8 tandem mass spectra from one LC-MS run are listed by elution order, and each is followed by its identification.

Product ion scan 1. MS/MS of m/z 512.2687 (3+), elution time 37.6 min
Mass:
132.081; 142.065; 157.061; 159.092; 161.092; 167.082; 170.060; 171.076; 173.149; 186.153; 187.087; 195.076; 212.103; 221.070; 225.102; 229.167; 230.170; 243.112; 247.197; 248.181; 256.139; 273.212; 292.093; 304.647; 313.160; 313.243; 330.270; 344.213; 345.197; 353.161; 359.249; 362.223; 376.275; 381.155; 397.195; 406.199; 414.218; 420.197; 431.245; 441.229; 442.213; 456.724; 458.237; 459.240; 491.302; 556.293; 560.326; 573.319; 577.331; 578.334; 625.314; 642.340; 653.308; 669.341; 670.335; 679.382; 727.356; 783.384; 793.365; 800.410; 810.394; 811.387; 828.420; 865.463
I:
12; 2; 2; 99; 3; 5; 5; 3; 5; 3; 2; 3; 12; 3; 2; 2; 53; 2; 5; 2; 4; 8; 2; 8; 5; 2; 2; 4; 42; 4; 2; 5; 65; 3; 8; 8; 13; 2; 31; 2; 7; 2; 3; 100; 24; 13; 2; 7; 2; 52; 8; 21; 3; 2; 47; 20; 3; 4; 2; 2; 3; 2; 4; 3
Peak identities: 376.28 (y1 +K(tmt)) | 491.30 (y2 +D) | 578.33 (y3 +S) | 679.38 (y4 +T) | 865.46 (y5 +W) | 345.20 (b1 +(tmt)-D) | 459.24 (b2 +N) | 556.29 (b3 +P) | 670.34 (b4 +N) | 359.25 (y1-17) | 560.33 (y3-18) | 441.23 (b2-18) | 442.21 (b2-17) | 653.31 (b4-17) | 431.25 (a2) | 642.34 (a4) | 212.10 (int NP) | 159.09 (immonium W) | 230.17 (whole tag)
Best candidate: (tmt)-DNPNWTSDK(tmt)
How sure: 99%
Runners-up: none close
Bonds covered: 8 of 8
Measured neutral mass: 1533.784 Da

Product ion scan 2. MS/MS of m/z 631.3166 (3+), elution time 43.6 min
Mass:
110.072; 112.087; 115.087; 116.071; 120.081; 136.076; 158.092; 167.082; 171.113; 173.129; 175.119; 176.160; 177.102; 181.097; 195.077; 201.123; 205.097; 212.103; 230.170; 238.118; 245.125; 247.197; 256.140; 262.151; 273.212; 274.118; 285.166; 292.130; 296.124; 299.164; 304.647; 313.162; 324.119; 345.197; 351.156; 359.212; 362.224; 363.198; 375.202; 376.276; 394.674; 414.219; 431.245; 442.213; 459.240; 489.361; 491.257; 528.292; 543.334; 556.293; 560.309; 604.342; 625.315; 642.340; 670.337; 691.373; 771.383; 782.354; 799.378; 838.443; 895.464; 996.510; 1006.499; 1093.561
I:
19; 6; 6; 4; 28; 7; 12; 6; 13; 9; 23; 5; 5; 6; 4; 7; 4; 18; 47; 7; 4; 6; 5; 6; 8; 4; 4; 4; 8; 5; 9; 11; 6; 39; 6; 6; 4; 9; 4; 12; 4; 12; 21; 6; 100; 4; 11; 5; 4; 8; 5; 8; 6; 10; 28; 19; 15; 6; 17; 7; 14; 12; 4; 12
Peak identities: 175.12 (y1 +R) | 262.15 (y2 +S) | 363.20 (y3 +T) | 491.26 (y4 +Q) | 604.34 (y5 +I) | 691.37 (y6 +S) | 838.44 (y7 +F) | 895.46 (y8 +G) | 996.51 (y9 +T) | 1093.56 (y10 +P) | 345.20 (b1 +(tmt)-D) | 459.24 (b2 +N) | 556.29 (b3 +P) | 670.34 (b4 +N) | 799.38 (b5 +E) | 158.09 (y1-17) | 245.13 (y2-17) | 442.21 (b2-17) | 782.35 (b5-17) | 431.25 (a2) | 642.34 (a4) | 771.38 (a5) | 625.32 (parent-18^3+) | 173.13 (int SI-28) | 177.10 (int GF-28) | 201.12 (int SI) | 205.10 (int GF) | 212.10 (int NP) | 274.12 (int GFS-18) | 292.13 (int GFS) | 112.09 (immonium R-17) | 120.08 (immonium F) | 230.17 (whole tag)
Best candidate: (tmt)-DNPNEPTGFSIQTSR
How sure: 99%
Runners-up: none close
Bonds covered: 14 of 14
Measured neutral mass: 1890.928 Da

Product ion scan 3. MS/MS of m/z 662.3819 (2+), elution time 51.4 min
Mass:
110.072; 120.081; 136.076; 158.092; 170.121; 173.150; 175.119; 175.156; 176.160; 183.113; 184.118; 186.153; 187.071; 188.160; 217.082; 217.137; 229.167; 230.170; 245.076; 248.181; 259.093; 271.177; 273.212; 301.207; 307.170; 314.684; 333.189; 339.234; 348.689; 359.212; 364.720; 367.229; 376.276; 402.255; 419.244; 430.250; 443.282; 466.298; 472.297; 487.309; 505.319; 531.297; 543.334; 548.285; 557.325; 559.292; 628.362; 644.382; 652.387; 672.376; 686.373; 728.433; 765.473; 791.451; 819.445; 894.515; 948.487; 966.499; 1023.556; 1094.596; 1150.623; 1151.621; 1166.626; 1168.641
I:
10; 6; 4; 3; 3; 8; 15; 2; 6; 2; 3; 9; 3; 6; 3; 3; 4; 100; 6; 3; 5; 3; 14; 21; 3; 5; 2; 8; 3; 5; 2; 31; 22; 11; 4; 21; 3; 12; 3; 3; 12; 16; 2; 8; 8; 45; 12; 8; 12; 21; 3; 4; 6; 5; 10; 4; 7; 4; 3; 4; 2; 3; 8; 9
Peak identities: 376.28 (y1 +K(tmt)) | 505.32 (y2 +E) | 652.39 (y3 +F) | 765.47 (y4 +L) | 894.52 (y5 +E) | 1023.56 (y6 +E) | 301.21 (b1 +(tmt)-A) | 430.25 (b2 +E) | 559.29 (b3 +E) | 672.38 (b4 +L) | 819.45 (b5 +F) | 948.49 (b6 +E) | 487.31 (y2-18) | 273.21 (a1) | 402.26 (a2) | 531.30 (a3) | 644.38 (a4) | 791.45 (a5) | 120.08 (immonium F) | 230.17 (whole tag)
Best candidate: (tmt)-AEELFEK(tmt)
How sure: 99%
Runners-up: none close
Bonds covered: 6 of 6
Measured neutral mass: 1322.749 Da

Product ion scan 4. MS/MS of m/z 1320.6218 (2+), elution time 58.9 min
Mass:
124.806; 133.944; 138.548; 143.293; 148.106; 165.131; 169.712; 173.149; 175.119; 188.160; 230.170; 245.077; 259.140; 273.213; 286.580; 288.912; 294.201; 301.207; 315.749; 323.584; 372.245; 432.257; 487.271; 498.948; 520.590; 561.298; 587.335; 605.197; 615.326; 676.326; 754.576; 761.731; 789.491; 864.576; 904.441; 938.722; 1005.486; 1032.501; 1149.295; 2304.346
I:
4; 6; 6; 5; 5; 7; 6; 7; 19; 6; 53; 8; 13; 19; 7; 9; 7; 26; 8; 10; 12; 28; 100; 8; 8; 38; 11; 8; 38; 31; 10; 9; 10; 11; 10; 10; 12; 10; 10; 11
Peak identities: 175.12 (y1 +R) | 432.26 (y4 +GVT) | 561.30 (y5 +E) | 676.33 (y6 +D) | 301.21 (b1 +(tmt)-A) | 372.25 (b2 +A) | 487.27 (b3 +D) | 615.33 (b4 +Q) | 904.44 (b7 +MTG) | 1032.50 (b8 +Q) | 259.14 (y2-17) | 273.21 (a1) | 587.34 (a4) | 245.08 (int DE) | 230.17 (whole tag)
Best candidate: (tmt)-AADQMTGQTFNDVGALDDEGVTR
How sure: 90%
Runners-up: none close
Bonds covered: 10 of 22
Measured neutral mass: 2639.229 Da

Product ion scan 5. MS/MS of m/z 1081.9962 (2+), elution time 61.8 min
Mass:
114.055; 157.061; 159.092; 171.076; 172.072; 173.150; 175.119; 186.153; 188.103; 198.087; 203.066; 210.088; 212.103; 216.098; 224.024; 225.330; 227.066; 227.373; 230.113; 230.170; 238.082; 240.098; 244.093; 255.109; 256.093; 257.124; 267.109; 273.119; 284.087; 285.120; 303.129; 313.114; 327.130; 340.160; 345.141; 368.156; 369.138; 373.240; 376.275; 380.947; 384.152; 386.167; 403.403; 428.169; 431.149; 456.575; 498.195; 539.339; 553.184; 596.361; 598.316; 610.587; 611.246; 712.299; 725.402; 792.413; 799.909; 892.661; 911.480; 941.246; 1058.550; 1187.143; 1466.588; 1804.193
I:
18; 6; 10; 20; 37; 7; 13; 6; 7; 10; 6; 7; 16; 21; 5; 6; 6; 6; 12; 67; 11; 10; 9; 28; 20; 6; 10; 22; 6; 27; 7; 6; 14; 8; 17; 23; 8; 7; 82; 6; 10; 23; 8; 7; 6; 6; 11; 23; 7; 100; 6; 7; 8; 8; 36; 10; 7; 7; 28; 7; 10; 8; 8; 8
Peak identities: 376.28 (y1 +K(tmt)) | 539.34 (y2 +Y) | 596.36 (y3 +G) | 725.40 (y4 +E) | 911.48 (y5 +W) | 1058.55 (y6 +F) | 114.06 (b1 +(ac)-A) | 171.08 (b2 +G) | 285.12 (b3 +N) | 386.17 (b4 +T) | 267.11 (b3-18) | 368.16 (b4-18) | 369.14 (b4-17) | 611.25 (b6-18) | 257.12 (a3) | 172.07 (int GN) | 188.10 (int NT-28) | 198.09 (int NT-18) | 203.07 (int DS) | 212.10 (int TQ-18) | 216.10 (int NT) | 230.11 (int TQ) | 244.09 (int QD) | 255.11 (int GNT-18) | 273.12 (int GNT) | 303.13 (int SSQ) | 327.13 (int TQD-18) | 345.14 (int TQD) | 159.09 (immonium W) | 230.17 (whole tag)
Best candidate: (ac)-AGNTQDSSSQSFWEGYK(tmt)
How sure: 99%
Runners-up: none close
Bonds covered: 10 of 16
Measured neutral mass: 2161.978 Da

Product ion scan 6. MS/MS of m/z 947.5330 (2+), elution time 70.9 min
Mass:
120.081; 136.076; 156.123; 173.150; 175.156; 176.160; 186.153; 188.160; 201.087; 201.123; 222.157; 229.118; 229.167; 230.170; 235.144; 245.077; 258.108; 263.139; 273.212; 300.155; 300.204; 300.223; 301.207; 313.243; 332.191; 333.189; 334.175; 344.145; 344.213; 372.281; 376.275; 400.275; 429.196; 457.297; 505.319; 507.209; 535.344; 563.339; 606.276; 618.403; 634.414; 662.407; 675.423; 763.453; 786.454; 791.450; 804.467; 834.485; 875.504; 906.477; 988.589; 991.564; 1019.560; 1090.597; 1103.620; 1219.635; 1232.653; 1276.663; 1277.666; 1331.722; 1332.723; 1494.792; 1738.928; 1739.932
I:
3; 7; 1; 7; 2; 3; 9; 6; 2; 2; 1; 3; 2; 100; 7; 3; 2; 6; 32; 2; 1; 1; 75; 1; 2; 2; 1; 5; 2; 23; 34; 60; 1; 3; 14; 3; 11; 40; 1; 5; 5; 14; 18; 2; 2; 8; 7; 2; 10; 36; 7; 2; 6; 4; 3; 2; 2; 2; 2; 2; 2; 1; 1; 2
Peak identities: 376.28 (y1 +K(tmt)) | 505.32 (y2 +E) | 618.40 (y3 +L) | 675.42 (y4 +G) | 804.47 (y5 +E) | 875.50 (y6 +A) | 988.59 (y7 +I) | 1103.62 (y8 +D) | 1232.65 (y9 +E) | 1331.72 (y10 +V) | 1494.79 (y11 +Y) | 301.21 (b1 +(tmt)-A) | 400.28 (b2 +V) | 563.34 (b3 +Y) | 662.41 (b4 +V) | 791.45 (b5 +E) | 906.48 (b6 +D) | 1019.56 (b7 +I) | 1090.60 (b8 +A) | 1219.64 (b9 +E) | 1276.66 (b10 +G) | 786.45 (y5-18) | 273.21 (a1) | 372.28 (a2) | 535.34 (a3) | 634.41 (a4) | 763.45 (a5) | 991.56 (a7) | 201.09 (int AE) | 201.12 (int VE-28) | 229.12 (int VE) | 235.14 (int VY-28) | 245.08 (int ED) | 258.11 (int AEG) | 263.14 (int VY) | 300.16 (int DIA) | 344.15 (int VED) | 429.20 (int EDIA) | 507.21 (int YVED) | 136.08 (immonium Y) | 230.17 (whole tag) | 1277.67 (b10 isotope) | 1332.72 (y10 isotope)
Best candidate: (tmt)-AVYVEDIAEGLEK(tmt)
How sure: 99%
Runners-up: none close
Bonds covered: 12 of 12
Measured neutral mass: 1893.051 Da

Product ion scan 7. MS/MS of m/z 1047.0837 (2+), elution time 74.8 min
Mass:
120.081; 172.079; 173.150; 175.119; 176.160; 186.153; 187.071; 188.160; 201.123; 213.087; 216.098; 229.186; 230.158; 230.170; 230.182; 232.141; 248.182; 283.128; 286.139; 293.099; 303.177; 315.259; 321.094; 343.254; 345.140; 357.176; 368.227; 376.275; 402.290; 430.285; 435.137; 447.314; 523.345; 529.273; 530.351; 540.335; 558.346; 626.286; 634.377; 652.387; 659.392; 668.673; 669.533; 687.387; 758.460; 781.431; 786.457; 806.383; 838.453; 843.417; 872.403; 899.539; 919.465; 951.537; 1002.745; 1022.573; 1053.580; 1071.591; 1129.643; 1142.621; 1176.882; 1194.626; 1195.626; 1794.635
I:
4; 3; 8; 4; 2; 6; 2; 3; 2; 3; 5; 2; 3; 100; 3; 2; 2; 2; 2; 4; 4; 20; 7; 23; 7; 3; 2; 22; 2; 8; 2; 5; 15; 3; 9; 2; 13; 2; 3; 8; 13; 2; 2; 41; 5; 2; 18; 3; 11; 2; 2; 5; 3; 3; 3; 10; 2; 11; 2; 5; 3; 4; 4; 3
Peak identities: 376.28 (y1 +K(tmt)) | 523.35 (y2 +F) | 652.39 (y3 +E) | 781.43 (y4 +E) | 838.45 (y5 +G) | 951.54 (y6 +L) | 1022.57 (y7 +A) | 1194.63 (y9 +GD) | 343.25 (b1 +(tmt)-I) | 430.29 (b2 +S) | 558.35 (b3 +Q) | 687.39 (b4 +E) | 786.46 (b5 +V) | 899.54 (b6 +L) | 1071.59 (b8 +GD) | 1142.62 (b9 +A) | 634.38 (y3-18) | 540.34 (b3-18) | 1053.58 (b8-18) | 315.26 (a1) | 402.29 (a2) | 530.35 (a3) | 659.39 (a4) | 758.46 (a5) | 187.07 (int DA) | 216.10 (int SQ) | 286.14 (int LGD) | 345.14 (int SQE) | 357.18 (int QEV) | 120.08 (immonium F) | 230.17 (whole tag) | 1195.63 (y9 isotope)
Best candidate: (tmt)-ISQEVLGDALGEEFK(tmt)
How sure: 99%
Runners-up: none close
Bonds covered: 13 of 14
Measured neutral mass: 2092.153 Da

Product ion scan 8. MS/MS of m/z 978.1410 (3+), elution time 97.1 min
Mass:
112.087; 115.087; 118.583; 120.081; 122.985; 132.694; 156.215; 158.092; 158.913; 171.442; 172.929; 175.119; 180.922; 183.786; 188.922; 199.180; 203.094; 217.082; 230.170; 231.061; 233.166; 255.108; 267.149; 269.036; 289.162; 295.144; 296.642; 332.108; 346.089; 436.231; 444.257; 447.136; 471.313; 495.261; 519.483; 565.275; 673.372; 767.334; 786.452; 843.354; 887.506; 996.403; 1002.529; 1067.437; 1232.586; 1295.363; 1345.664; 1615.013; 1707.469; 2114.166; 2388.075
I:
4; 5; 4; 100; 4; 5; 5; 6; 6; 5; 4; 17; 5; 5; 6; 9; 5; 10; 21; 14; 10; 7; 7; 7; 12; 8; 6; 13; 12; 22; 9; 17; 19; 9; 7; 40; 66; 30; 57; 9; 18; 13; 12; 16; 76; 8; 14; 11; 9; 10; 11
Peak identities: 175.12 (y1 +R) | 289.16 (y2 +N) | 436.23 (y3 +F) | 565.28 (y4 +E) | 767.33 (y6 +SD) | 996.40 (y8 +ND) | 1067.44 (y9 +A) | 471.31 (b2 +(tmt)-LQ) | 673.37 (b4 +SD) | 786.45 (b5 +L) | 887.51 (b6 +T) | 1002.53 (b7 +D) | 1232.59 (b9 +DD) | 1345.66 (b10 +L) | 158.09 (y1-17) | 217.08 (int TD) | 231.06 (int DD) | 267.15 (int FF-28) | 295.14 (int FF) | 332.11 (int TDD) | 346.09 (int DDD) | 447.14 (int TDDD) | 112.09 (immonium R-17) | 120.08 (immonium F) | 230.17 (whole tag)
Best candidate: (tmt)-LQSDLTDDDLFFLLANDSDEFNR
How sure: 99%
Runners-up: none close
Bonds covered: 14 of 22
Measured neutral mass: 2931.401 Da

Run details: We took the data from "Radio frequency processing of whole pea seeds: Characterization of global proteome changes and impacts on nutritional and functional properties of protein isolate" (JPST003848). Organism: Lathyrus oleraceus subsp. oleraceus. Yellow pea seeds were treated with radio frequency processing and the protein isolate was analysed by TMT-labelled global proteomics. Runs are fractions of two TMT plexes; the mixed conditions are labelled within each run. Protease for the digest: trypsin. Spectra were acquired by HCD fragmentation; the instrument was Q Exactive.